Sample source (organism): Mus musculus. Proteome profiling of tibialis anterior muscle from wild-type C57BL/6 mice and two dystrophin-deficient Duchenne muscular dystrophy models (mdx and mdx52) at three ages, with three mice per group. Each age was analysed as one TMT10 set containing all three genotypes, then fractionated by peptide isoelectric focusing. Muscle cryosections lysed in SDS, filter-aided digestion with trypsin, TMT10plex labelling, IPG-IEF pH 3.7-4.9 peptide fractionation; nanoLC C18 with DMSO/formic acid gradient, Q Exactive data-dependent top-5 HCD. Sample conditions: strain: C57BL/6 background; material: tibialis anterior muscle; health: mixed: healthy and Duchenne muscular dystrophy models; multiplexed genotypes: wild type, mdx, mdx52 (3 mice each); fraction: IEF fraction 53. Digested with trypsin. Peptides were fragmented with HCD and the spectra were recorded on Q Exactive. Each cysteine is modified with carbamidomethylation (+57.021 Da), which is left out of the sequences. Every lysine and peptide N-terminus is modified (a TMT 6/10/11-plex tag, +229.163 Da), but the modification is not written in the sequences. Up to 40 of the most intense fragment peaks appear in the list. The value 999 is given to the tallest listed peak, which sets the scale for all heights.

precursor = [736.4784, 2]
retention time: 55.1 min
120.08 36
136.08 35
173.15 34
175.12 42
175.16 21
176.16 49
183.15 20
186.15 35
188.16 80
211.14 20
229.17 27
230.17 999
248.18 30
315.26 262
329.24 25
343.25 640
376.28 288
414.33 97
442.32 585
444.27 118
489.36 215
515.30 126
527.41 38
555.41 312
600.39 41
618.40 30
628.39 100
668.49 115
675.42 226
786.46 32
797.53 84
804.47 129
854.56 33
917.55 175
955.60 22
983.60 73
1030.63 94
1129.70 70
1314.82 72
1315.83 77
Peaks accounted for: y1 (376.28) | y2 (489.36) | y3 (618.40) | y4 (675.42) | y5 (804.47) | y6 (917.55) | y7 (1030.63) | y8 (1129.70) | b1 (343.25) | b2 (442.32) | b3 (555.41) | b4 (668.49) | b5 (797.53) | b6 (854.56) | b7 (983.60) | y3-H2O (600.39) | y5-H2O (786.46) | a1 (315.26) | a2 (414.33) | a3 (527.41) | a7 (955.60) | whole tag (230.17)
Proposed peptide: LVILEGELK
Est. probability: 0.99
Modified residues: only the fixed ones
Molecular formula: C63[13C]8H124N12[15N]2O18
Calculated mass: 1470.9427 Da
Precursor error: -0.3 ppm
Bond coverage: 8 of 8
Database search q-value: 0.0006
From protein: Tropomyosin alpha-4 chain (Tpm4, Q6IRU2)
Residues: 133-141
Organism: Mus musculus